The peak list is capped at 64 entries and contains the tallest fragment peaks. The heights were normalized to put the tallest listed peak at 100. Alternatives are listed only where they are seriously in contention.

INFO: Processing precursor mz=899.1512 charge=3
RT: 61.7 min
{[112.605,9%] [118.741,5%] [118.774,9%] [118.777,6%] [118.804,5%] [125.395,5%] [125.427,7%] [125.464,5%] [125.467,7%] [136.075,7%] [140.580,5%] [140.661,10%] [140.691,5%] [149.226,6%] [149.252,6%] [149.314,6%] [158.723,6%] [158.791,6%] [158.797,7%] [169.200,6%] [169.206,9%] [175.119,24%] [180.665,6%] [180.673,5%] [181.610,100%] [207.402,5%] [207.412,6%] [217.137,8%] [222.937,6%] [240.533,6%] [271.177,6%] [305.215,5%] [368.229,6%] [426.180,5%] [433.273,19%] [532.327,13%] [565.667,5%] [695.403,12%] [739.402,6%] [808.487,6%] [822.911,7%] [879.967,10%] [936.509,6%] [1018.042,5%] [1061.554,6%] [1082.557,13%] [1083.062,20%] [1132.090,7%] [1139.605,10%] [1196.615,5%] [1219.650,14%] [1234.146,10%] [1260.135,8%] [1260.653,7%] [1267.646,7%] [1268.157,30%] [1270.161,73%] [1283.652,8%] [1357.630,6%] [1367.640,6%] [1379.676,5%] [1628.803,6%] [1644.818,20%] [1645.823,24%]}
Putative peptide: [TMTpro]-QVYLSRPPAC[Carbamidomethyl]PQGLYELMLR
ID confidence: high
Monoisotopic mass: 2694.4310 Da; Error: +0.3 ppm; Explained intensity: 32%; Cleavages seen: 11 of 19; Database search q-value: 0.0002
Annotated peaks: {"imm. Y": 136.075, "y1": 175.119, "y2-NH3": 271.177, "intact tag": 305.215, "internal-PPAC[Carbamidomethyl]": 426.180, "b1": 433.273, "y4": 532.327, "b3": 695.403, "b4": 808.487, "y14^2+": 822.911, "b13^2+": 879.967, "b14^2+": 936.509, "b15^2+": 1018.042, "b16^2+": 1082.557, "b16^2+ 13C": 1083.062, "y19^2+": 1132.090, "y10": 1219.650, "y11": 1379.676, "y14": 1644.818, "y14 13C": 1645.823}

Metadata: The sample derives from Homo sapiens. Sample conditions: material: Merkel cell carcinoma cells. Digestion protease: trypsin. Instrument: Orbitrap Eclipse; fragmentation: HCD.